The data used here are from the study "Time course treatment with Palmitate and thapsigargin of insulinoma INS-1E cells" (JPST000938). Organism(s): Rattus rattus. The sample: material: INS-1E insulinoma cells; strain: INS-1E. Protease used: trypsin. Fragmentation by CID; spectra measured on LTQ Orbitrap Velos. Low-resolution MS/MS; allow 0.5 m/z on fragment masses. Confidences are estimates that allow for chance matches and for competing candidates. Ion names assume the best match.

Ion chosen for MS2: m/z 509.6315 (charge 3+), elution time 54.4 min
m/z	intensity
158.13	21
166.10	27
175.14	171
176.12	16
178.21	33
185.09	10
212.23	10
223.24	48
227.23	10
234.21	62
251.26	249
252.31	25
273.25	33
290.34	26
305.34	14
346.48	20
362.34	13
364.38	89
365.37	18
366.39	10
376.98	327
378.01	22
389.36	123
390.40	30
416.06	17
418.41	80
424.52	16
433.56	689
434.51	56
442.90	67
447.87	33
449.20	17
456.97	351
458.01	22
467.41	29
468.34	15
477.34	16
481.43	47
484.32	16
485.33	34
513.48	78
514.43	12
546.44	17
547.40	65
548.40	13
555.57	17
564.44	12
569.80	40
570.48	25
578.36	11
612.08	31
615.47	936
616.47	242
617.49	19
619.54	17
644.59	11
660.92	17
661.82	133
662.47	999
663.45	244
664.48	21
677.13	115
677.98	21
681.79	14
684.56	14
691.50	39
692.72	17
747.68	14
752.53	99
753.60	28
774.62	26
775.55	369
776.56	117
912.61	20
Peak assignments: 175.14 y1+ +R, 290.34 y2+ +D, 389.36 y3+ +V, 615.47 y5+ +LL, 752.53 y6+ +H, 376.98 y6++, 433.56 y7++ +I, 418.41 b1+ +(+304.21)-I, 547.40 b2+ +E, 662.47 b3+ +D, 775.55 b4+ +I, 456.97 b5++ +H, 513.48 b6++ +L, 677.13 b9++ +LVD, 273.25 y2-NH3+, 485.33 y4-NH3+, 447.87 b5-H2O++, 548.40 b2+ isotope, 616.47 y5+ isotope, 663.45 b3+ isotope, 753.60 y6+ isotope, 776.56 b4+ isotope
Candidate peptides:
  (+304.21)-IEDIHLLVDR: 99%
PTMs: an iTRAQ 8-plex tag on the N-terminus
Backbone bonds with an ion: 9 of 9
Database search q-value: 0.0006
Protein match: Autotaxin (Enpp2, Q64610)
Position in protein: 440-449
Precursor neutral mass: 1525.873 Da
Stretches of unproven order: none